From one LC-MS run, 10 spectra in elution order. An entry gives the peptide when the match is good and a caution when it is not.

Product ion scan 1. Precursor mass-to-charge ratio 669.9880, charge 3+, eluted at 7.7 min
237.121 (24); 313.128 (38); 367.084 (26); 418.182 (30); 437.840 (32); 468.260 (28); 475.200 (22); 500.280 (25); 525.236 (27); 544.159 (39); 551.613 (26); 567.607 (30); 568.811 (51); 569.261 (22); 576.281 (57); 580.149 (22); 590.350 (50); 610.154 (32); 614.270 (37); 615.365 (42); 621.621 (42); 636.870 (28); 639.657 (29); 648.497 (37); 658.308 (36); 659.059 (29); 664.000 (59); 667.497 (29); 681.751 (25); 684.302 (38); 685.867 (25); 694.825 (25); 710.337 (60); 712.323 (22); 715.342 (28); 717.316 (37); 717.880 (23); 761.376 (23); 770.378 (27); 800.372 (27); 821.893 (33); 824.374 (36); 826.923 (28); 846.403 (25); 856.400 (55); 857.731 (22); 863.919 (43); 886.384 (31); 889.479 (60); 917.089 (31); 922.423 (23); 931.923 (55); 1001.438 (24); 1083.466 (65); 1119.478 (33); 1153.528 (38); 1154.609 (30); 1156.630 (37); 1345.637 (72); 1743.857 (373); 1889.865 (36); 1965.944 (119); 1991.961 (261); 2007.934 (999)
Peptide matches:
#1 TYTC[+57.0215]NVDHKPSN[+0.9840]TKVDK (confidence 0.25)
Observed mass: 2006.942 Da
Fragment ions: 237.121: a2, 475.200: TC[+57.0215]NV internal, 500.280: y9-H2O 2+, 568.811: y10-H2O 2+, 590.350: y5, 821.893: y14 2+, 824.374: b14 2+, 863.919: y15-NH3 2+, 889.479: y8, 922.423: b16-H2O 2+, 1119.478: b9, 1154.609: y10, 1743.857: y15, 1889.865: y16-NH3, 2007.934: p

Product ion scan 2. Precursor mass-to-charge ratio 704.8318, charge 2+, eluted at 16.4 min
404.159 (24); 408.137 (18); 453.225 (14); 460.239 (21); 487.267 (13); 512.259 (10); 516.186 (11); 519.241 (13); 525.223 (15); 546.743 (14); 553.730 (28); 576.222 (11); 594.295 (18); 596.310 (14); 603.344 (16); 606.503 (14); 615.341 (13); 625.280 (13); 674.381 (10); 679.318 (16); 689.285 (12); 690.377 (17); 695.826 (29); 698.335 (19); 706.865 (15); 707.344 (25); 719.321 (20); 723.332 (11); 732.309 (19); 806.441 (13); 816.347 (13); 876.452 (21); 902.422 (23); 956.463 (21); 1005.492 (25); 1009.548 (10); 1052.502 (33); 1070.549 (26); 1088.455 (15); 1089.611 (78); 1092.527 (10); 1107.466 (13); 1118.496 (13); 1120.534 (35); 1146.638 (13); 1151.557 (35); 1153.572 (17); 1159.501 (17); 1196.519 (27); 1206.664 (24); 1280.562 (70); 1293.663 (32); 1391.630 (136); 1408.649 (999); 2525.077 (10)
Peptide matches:
#1 KC[+57.0215]DEWSVNSVGK (confidence 0.90)
Mods: carbamidomethylation on C2 | Explained intensity: 58% | Backbone bonds with an ion: 7 of 11 | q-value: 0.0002 | Observed mass: 1407.649 Da
Fragment ions: 404.159: b3, 553.730: b9 2+, 603.344: y6, 690.377: y7, 695.826: p-H2O 2+, 876.452: y8, 1005.492: y9, 1088.455: b9-H2O, 1120.534: y10, 1280.562: y11, 1408.649: p

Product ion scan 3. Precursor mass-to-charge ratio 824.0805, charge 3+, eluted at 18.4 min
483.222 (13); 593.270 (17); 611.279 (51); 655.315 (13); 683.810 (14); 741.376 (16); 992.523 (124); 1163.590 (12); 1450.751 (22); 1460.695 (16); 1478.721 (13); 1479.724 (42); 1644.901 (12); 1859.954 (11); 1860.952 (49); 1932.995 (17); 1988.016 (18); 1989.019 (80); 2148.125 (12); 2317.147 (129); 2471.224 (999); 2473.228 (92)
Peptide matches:
#1 GPP[+15.9949]GSAGAP[+15.9949]GKDGLNGLP[+15.9949]GP[+15.9949]IGPP[+15.9949]GPR (confidence 0.10)
#2 GPP[+15.9949]GSAGAP[+15.9949]GKDGLNGLP[+15.9949]GPIGP[+15.9949]P[+15.9949]GPR (confidence 0.10)
#3 GPP[+15.9949]GSAGAP[+15.9949]GKDGLNGLP[+15.9949]GPIGPP[+15.9949]GP[+15.9949]R (confidence 0.10)
Positional isomers that this scan does not fully resolve.
Observed mass: 2469.220 Da
Fragment ions (best match): 483.222: b6, 593.270: b8-H2O, 611.279: b8, 992.523: y10, 1460.695: b17-H2O, 1478.721: b17, 1859.954: y19, 1988.016: y21

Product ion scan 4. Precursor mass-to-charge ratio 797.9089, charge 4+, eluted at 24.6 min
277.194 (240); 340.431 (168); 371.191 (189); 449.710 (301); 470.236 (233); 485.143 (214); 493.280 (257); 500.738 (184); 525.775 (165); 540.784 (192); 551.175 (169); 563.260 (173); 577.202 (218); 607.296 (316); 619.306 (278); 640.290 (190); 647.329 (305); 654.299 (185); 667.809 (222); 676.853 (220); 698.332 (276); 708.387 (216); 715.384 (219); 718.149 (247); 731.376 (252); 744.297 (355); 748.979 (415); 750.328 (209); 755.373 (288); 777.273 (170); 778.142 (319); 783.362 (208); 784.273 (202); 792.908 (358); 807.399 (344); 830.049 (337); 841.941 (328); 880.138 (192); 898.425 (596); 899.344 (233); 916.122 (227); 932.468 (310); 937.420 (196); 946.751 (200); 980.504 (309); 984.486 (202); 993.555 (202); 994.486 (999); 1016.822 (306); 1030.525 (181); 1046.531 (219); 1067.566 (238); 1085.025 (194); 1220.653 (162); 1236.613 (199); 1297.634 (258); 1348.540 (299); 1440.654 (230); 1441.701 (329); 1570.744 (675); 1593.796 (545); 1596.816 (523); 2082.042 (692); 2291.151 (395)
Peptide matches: unidentified
Observed mass: 3187.606 Da

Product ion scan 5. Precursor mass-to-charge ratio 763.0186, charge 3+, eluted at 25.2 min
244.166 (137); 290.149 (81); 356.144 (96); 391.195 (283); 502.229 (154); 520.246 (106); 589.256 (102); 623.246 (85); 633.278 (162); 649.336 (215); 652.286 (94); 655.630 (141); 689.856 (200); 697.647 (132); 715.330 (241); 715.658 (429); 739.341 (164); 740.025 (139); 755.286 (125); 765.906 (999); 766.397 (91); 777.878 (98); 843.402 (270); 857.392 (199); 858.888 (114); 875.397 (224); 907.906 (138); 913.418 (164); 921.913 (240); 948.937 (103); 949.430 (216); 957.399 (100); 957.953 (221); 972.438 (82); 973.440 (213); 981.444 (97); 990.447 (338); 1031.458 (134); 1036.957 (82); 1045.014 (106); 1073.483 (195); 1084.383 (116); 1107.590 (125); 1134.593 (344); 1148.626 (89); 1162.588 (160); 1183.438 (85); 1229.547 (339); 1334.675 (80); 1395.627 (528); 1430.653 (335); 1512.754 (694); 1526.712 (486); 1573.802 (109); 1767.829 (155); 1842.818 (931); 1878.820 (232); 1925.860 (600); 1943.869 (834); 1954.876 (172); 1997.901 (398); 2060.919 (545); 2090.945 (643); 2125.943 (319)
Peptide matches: none found
Observed mass: 2286.034 Da

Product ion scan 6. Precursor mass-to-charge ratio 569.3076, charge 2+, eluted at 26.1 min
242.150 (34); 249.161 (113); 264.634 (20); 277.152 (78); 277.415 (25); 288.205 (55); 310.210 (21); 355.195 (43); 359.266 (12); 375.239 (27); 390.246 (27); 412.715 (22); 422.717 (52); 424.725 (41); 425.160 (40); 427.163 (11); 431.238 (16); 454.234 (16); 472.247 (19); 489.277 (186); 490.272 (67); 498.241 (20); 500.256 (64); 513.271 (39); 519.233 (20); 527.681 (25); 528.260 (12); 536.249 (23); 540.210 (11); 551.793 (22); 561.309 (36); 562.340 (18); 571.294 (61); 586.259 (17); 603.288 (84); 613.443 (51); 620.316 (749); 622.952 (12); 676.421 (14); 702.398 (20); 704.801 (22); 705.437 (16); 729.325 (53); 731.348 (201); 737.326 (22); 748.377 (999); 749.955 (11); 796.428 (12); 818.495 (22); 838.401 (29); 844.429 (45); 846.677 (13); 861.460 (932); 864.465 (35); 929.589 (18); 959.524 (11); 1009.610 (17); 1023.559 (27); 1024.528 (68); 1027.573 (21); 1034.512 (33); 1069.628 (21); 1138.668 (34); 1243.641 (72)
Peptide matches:
#1 LYLQMNSLR (confidence 0.99)
Mods: none | Explained intensity: 74% | Backbone bonds with an ion: 7 of 8 | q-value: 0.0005 | Observed mass: 1136.601 Da
Fragment ions: 242.150: LQ internal, 249.161: a2, 277.152: b2, 288.205: y2, 375.239: y3, 390.246: b3, 422.717: y7-NH3 2+, 431.238: y7 2+, 472.247: y4-NH3, 489.277: y4, 603.288: y5-NH3, 620.316: y5, 731.348: y6-NH3, 748.377: y6, 844.429: y7-NH3, 861.460: y7, 1024.528: y8

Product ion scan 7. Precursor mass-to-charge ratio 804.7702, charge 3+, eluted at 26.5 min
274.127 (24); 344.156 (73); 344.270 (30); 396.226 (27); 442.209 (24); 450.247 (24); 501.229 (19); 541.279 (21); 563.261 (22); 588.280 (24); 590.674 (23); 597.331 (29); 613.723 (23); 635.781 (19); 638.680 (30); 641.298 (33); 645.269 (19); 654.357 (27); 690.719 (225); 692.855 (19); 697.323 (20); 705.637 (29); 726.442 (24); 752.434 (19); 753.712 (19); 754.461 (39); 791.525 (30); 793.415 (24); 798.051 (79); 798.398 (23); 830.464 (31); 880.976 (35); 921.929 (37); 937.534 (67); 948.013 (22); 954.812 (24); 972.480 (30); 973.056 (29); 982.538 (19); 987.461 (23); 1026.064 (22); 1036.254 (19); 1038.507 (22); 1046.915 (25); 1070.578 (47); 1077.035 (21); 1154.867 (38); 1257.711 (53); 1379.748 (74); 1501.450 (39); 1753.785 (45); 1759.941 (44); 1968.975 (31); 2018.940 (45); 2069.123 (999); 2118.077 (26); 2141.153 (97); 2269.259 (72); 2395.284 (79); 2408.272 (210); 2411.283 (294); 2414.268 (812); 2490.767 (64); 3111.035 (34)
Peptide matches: unidentified
Observed mass: 2411.289 Da

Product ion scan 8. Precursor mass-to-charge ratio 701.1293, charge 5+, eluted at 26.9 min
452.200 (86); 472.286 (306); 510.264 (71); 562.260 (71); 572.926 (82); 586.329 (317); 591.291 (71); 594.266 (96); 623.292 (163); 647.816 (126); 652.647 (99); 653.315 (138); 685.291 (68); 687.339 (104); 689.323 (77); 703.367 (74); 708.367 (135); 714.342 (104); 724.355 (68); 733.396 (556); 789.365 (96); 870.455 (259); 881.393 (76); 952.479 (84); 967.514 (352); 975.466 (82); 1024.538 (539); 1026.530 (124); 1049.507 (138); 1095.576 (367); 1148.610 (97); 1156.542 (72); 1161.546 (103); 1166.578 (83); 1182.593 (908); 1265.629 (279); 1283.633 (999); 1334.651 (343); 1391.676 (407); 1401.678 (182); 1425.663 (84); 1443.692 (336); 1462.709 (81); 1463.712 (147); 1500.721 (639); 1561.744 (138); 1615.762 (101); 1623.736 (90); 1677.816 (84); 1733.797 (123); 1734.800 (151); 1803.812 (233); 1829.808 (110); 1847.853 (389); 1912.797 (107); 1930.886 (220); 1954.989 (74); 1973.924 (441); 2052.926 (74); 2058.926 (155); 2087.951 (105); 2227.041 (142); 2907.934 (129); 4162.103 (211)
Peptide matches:
#1 GLTEGLHGFHVHEFGDNT[-18.0106]AGC[+57.0215]TSAGPHFNPLSR (confidence 0.65)
#2 GLTEGLHGFHVHEFGDNTAGC[+57.0215]T[-18.0106]SAGPHFNPLSR (confidence 0.10)
#3 GLTEGLHGFHVHEFGD[-18.0106]NTAGC[+57.0215]TSAGPHFNPLSR (confidence 0.10)
Positional isomers that this scan does not fully resolve.
Observed mass: 3500.610 Da
Fragment ions (best match): 472.286: y4, 586.329: y5, 708.367: b7, 733.396: y6, 870.455: y7, 967.514: y8, 1024.538: y9, 1049.507: b10, 1095.576: y10, 1182.593: y11, 1265.629: y12-H2O, 1283.633: y12, 1425.663: y13-H2O, 1443.692: y13, 1500.721: y14, 1561.744: b14, 1615.762: y30 2+, 1733.797: b16, 1734.800: b16 iso1, 1829.808: b17-H2O, 1847.853: b17, 1930.886: b18, 2058.926: b20, 2087.951: y20

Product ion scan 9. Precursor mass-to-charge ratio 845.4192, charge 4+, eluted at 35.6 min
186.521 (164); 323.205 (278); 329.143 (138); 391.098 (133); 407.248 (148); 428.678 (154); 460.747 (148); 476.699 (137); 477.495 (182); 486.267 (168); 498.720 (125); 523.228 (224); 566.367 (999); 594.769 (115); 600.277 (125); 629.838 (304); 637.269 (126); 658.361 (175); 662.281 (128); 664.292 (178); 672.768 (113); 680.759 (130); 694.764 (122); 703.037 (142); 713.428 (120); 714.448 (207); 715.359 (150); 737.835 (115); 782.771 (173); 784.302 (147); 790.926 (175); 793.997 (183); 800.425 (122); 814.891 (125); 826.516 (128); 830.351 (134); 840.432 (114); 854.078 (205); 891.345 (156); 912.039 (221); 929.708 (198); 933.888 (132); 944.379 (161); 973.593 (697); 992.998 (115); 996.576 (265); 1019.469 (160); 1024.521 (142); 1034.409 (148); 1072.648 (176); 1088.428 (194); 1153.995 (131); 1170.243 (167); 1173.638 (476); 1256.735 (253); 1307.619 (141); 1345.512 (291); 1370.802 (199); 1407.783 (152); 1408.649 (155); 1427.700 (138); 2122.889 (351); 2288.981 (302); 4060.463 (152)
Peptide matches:
#1 C[+57.0215]PTC[+57.0215]PTC[+57.0215]HK[+58.0055]C[+57.0215]PVPELLGGPSVFIFPPKPK (confidence 0.35)
Observed mass: 3377.648 Da
Fragment ions: 323.205: PPK internal, 566.367: y5, 680.759: b10 2+, 713.428: y6, 826.516: y7, 912.039: y17 2+, 973.593: y8, 1072.648: y9, 1153.995: b20 2+, 1256.735: y11, 1370.802: y13, 2122.889: b18, 2288.981: b20-H2O

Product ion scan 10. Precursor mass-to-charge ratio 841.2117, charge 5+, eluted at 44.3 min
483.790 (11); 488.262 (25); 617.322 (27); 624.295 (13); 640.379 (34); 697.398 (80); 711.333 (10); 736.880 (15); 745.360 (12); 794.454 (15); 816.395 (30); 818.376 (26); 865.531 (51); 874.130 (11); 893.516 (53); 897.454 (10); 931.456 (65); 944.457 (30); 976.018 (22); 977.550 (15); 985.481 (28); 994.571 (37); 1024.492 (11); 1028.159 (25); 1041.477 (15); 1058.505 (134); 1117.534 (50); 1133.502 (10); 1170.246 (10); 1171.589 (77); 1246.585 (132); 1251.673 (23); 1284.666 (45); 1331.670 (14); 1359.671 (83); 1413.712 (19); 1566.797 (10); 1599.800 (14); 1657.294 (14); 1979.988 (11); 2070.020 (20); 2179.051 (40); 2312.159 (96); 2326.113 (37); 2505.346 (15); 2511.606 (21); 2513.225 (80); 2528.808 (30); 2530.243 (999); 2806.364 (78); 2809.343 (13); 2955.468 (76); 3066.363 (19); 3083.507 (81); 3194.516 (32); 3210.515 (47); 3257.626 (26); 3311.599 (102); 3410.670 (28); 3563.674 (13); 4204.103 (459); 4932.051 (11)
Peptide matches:
#1 DC[+57.0215]HLAQVPSHTVVARSMGGKEDLIWELLNQAQEHFGK at M+1 (confidence 0.60)
#2 DC[+57.0215]HLAQ[+0.9840]VPSHTVVARSMGGKEDLIWELLNQAQEHFGK (confidence 0.25)
Either deamidation, or the instrument picked a heavier isotope.
Observed mass: 4201.022 Da (M+1 peak)
Fragment ions (best match): 488.262: y4, 745.360: y6, 816.395: y7, 944.457: y8, 1041.477: y9-NH3, 1058.505: y9, 1171.589: y10, 1246.585: b11, 1284.666: y11, 1413.712: y12, 1599.800: y13, 2070.020: y17, 2312.159: y20, 2513.225: y22-NH3, 2530.243: y22, 2955.468: y26, 3257.626: b29

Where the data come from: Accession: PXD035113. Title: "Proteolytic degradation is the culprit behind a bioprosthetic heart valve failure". Origin (species): Homo sapiens. Digested with trypsin. The measurements were made on maXis.